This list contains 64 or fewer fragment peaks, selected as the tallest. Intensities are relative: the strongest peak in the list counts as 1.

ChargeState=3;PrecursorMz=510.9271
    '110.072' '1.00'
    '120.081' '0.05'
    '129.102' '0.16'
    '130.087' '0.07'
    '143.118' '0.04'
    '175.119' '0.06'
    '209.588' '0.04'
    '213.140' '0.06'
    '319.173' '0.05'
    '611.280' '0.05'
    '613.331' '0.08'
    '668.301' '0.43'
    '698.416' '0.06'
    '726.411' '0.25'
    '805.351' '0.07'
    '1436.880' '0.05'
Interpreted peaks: 175.12 y1 +R, 319.17 y3 +SG, 611.28 y5 +YE, 668.30 y6 +G, 613.33 b5, 726.41 b6 +L, 698.42 a6, 110.07 imm(H)
Top candidate: DREIVLHGYESGR
Estimated probability: 99%
Modifications: none
Formula: C65H103N21O22
Precursor mass error: +0.5 ppm
Neutral mass: 1529.759 Da

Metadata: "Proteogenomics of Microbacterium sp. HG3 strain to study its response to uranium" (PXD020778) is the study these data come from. Sample origin: Microbacterium sp. Conditions of this sample: strain: HG3. Enzymatic digestion was performed using trypsin. MS/MS acquired on Q Exactive HF.